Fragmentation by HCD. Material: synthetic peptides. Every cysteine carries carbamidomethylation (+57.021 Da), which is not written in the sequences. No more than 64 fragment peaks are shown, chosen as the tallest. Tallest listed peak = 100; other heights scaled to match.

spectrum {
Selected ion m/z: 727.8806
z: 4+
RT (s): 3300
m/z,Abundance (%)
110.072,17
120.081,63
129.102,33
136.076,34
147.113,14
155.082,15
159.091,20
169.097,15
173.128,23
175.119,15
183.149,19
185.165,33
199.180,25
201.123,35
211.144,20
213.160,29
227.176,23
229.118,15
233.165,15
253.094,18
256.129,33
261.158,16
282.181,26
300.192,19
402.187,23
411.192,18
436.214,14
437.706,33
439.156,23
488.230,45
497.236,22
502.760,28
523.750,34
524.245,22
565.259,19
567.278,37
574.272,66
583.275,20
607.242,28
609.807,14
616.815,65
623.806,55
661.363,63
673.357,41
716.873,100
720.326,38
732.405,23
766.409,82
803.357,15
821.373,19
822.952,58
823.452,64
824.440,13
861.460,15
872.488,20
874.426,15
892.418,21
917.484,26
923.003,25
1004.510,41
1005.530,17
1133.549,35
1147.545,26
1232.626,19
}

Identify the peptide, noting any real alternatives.
DHGEPALTATATVLVSLVESGQAPKSSSR
Confidence: 0.99

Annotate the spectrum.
[(716.873, "y14(2+)"), (766.409, "y15(2+)"), (574.272, "b12-H2O(2+)"), (616.815, "y12(2+)"), (823.452, "y16(2+) isotope"), (661.363, "y6"), (822.952, "y16(2+)"), (623.806, "b13-H2O(2+)"), (488.230, "b10-H2O(2+)"), (673.357, "y13(2+)"), (1004.510, "y10"), (720.326, "b7"), (567.278, "y11(2+)"), (201.123, "internal-TV"), (1133.549, "y11"), (523.750, "b11-H2O(2+)"), (185.165, "internal-VL-CO"), (437.706, "b9-H2O(2+)"), (213.160, "internal-VL"), (502.760, "y10(2+)"), (607.242, "b6"), (1147.545, "b12-H2O"), (917.484, "y9"), (282.181, "internal-PAL"), (923.003, "y18(2+)"), (439.156, "b4"), (402.187, "b8-H2O(2+)"), (732.405, "y7"), (173.128, "internal-TV-CO"), (497.236, "b10(2+)"), (892.418, "b9"), (872.488, "y17(2+)"), (583.275, "b12(2+)"), (300.192, "internal-LVS"), (1232.626, "y12"), (821.373, "b8"), (253.094, "b2"), (411.192, "b8(2+)"), (110.072, "H immonium"), (169.097, "internal-PA"), (175.119, "y1"), (803.357, "b8-H2O"), (229.118, "internal-VE"), (436.214, "y4")]

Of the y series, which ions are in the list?
y1, y4, y6, y7, y9, y10, y11, y12, y13, y14, y15, y16, y17 and y18.

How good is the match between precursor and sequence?
Theoretical m/z 727.8807; mass error -0.2 ppm.

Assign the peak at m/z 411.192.
Ion: b8(2+). m/z: 411.192. Corresponds to the first 8 residues (DHGEPALT), charge 2+.